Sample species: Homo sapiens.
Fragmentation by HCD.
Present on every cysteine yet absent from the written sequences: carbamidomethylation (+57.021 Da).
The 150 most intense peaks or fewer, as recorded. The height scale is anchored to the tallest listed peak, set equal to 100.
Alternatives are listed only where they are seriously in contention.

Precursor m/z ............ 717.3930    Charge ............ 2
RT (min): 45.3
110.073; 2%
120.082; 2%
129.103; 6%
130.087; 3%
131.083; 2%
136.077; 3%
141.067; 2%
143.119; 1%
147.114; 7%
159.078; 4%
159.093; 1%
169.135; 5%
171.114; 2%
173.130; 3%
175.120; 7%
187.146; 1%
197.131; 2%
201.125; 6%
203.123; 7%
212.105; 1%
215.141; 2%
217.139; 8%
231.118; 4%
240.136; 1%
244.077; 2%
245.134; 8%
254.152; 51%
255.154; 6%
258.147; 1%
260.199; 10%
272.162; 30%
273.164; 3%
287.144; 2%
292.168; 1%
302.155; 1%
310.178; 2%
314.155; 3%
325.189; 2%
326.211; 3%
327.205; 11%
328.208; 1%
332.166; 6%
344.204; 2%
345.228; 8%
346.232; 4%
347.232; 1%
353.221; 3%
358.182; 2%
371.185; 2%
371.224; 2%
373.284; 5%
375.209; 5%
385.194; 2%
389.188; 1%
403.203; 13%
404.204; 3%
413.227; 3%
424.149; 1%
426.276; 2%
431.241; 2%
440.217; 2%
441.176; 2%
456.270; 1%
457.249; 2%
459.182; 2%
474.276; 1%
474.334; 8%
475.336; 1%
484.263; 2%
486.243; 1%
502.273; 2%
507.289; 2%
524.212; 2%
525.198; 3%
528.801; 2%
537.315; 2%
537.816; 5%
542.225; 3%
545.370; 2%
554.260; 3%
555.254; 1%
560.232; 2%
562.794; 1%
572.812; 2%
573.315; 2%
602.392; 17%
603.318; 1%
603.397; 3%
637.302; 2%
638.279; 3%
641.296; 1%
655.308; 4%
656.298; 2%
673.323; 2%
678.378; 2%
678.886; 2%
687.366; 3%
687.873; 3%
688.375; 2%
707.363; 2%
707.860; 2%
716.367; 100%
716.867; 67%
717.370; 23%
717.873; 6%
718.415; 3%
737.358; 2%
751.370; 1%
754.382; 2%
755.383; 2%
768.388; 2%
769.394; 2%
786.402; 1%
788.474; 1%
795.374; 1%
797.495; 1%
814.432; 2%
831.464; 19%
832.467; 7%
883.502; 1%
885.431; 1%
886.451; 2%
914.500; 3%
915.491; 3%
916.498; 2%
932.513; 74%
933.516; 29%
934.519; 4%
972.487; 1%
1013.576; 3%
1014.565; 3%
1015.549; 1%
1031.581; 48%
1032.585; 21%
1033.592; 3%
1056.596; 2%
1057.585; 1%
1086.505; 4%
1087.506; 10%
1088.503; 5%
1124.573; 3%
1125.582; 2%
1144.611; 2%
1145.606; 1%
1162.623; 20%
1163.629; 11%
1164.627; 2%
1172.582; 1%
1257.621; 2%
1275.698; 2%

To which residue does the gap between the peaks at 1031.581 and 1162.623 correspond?
A residue mass of 131.040, that of methionine (M), matches the observed gap of 131.042.

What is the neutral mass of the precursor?
It comes to 1432.771 Da, via (m/z − 1.00728) × 2.

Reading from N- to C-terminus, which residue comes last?
Residue: lysine (K).

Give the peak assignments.
147.114 y1+, 260.199 y2+, 373.284 y3+, 474.334 y4+, 545.370 y5+, 602.392 y6+, 831.464 y8+, 932.513 y9+, 1031.581 y10+, 1162.623 y11+, 1275.698 y12+, 159.078 b2+, 272.162 b3+, 403.203 b4+, 502.273 b5+, 603.318 b6+, 129.103 y1-H2O+, 130.087 y1-NH3+, 814.432 y8-NH3+, 914.500 y9-H2O+, 915.491 y9-NH3+, 1013.576 y10-H2O+, 507.289 y10-H2O++, 1144.611 y11-H2O+, 572.812 y11-H2O++, 141.067 b2-H2O+, 254.152 b3-H2O+, 385.194 b4-H2O+, 484.263 b5-H2O+, 131.083 a2+, 375.209 a4+, 474.276 a5+, 173.130 int SL-CO, 187.146 int TI-CO, 197.131 int TI-H2O, 201.125 int SL, 203.123 int MV-CO, 215.141 int TI, 217.139 int LM-CO, 231.118 int MV, 245.134 int LM, 314.155 int SLM-H2O, 332.166 int SLM, 344.204 int LMV, 255.154 b3-H2O+ isotope, 273.164 b3+ isotope, 404.204 b4+ isotope, 475.336 y4+ isotope, 573.315 y11-H2O++ isotope, 603.397 y6+ isotope, 832.467 y8+ isotope, 916.498 y9-NH3+ isotope, 933.516 y9+ isotope, 934.519 y9+ 2nd isotope, 1032.585 y10+ isotope, 1033.592 y10+ 2nd isotope, 1145.606 y11-H2O+ isotope, 1163.629 y11+ isotope, 1164.627 y11+ 2nd isotope

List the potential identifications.
ASLMVTNDGATILK
Probability: 99%

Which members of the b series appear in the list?
b2, b3, b4, b5 and b6.

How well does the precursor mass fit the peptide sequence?
From the calculated m/z, 717.3871, an error of +8.3 ppm follows.

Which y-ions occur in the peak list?
y1, y2, y3, y4, y5, y6, y8, y9, y10, y11 and y12.